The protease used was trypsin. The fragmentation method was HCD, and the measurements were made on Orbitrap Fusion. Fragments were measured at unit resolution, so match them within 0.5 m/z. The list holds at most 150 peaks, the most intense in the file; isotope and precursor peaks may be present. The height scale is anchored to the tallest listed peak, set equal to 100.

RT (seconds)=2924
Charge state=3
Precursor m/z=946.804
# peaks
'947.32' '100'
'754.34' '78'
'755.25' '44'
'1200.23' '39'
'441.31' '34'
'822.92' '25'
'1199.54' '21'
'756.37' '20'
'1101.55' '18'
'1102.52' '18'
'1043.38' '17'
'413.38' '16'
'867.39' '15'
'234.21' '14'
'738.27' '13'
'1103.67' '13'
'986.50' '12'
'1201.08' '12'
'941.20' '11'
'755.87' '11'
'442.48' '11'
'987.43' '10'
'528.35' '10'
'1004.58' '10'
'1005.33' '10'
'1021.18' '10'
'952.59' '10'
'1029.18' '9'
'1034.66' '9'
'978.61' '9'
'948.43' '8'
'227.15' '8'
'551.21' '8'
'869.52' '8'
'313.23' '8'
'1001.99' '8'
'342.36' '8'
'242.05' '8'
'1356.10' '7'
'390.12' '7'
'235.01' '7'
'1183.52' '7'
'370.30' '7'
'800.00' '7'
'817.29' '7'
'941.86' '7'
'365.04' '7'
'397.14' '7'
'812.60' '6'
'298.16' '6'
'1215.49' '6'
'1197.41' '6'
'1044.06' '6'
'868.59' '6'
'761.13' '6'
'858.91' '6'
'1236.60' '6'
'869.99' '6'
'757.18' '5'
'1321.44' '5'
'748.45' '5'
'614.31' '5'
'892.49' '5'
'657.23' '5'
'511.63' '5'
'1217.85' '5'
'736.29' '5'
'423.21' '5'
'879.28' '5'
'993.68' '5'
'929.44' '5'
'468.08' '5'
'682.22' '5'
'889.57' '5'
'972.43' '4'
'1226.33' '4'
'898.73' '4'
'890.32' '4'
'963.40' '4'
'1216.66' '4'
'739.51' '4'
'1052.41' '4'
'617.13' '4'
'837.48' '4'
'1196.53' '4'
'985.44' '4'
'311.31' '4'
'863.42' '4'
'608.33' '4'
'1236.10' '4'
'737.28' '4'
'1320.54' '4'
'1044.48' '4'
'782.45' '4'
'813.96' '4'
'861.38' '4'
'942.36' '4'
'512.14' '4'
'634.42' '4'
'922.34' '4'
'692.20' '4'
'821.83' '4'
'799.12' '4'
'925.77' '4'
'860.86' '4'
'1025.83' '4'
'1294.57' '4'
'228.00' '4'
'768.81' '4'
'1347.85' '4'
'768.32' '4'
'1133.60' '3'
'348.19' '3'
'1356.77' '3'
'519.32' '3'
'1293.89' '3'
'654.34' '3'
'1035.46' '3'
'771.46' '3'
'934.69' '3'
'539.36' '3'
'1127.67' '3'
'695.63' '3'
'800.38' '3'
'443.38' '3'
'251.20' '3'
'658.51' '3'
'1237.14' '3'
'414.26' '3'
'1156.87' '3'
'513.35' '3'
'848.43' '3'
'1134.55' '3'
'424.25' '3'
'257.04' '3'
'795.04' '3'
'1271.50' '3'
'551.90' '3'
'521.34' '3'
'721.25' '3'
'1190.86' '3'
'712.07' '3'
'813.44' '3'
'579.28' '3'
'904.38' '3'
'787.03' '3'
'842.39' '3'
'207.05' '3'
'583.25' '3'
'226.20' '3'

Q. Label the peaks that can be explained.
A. y2 (234.21) | y4 (528.35) | y5 (657.23) | y6 (754.34) | y7 (867.39) | y8 (1004.58) | y9 (1101.55) | y21++ (1199.54) | y25++ (1356.10) | b4 (370.30) | b5 (441.31) | b9 (837.48) | b10 (952.59) | b12 (1196.53) | b15++ (755.87) | b16++ (812.60) | b17++ (869.52) | b20++ (1043.38) | b6-NH3 (521.34) | b19++ or y8-H2O (986.50) | parent-H2O+++ (941.20) | b5 M+1 (442.48) | y6 M+1 (755.25) | y7 M+1 (868.59)

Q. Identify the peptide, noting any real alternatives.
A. KAGLAPAEVDEDGKEINPHIPEYMSK
Match probability: 99%

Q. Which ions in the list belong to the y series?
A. y2, y4, y5, y6, y7, y8, y9, y21 and y25.

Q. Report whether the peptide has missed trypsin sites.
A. 2, after K1 and K14.

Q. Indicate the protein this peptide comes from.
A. Pre-mRNA-splicing factor SLU7-B (SMP2, O23174), residues 25 to 50; number of other genes with the same peptide: 1.